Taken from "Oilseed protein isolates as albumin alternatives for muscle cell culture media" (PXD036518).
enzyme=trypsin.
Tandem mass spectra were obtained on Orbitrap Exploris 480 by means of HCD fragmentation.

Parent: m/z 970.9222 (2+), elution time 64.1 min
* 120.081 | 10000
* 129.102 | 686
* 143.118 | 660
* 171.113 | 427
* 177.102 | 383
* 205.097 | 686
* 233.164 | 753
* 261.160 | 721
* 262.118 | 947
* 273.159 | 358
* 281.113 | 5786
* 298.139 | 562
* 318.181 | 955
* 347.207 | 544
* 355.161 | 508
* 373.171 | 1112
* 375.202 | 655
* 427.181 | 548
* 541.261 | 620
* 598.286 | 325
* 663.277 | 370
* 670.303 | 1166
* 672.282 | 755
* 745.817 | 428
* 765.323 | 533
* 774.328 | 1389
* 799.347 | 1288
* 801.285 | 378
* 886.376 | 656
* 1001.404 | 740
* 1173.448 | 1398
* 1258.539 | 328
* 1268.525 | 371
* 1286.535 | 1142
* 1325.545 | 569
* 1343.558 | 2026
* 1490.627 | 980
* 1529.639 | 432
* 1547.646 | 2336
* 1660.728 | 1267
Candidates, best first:
  KDEPAEESDGDLGFGLFD | 99%
Modifications: none
Elemental formula: C84H121N19O34
Mass error: -1.3 ppm
Explained intensity: 96%
Bond coverage: 12 of 17
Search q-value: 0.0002
Precursor neutral mass: 1939.830 Da
Residues the ladder does not order: K1-E3, P4-A5, G10-D11, F17-D18
Ions assigned:
- y2, 281.113
- y5, 598.286
- b3, 373.171
- b5, 541.261
- b6, 670.303
- b7, 799.347
- b8, 886.376
- b9, 1001.404
- b11, 1173.448
- b12, 1286.535
- b13, 1343.558
- b13++, 672.282
- b14, 1490.627
- b14++, 745.817
- b15, 1547.646
- b15++, 774.328
- b16, 1660.728
- b3-H2O, 355.161
- b12-H2O, 1268.525
- b13-H2O, 1325.545
- b13-H2O++, 663.277
- b15-H2O, 1529.639
- b15-H2O++, 765.323
- a12, 1258.539
- int(LG-CO), 143.118
- int(LG), 171.113
- int(GF-CO), 177.102
- int(GF), 205.097
- int(LF-CO), 233.164
- int(LF), 261.160
- int(GFG), 262.118
- int(EPA), 298.139
- int(LGF), 318.181
- int(LGFG), 375.202
- int(EPAE), 427.181
- Imm-F, 120.081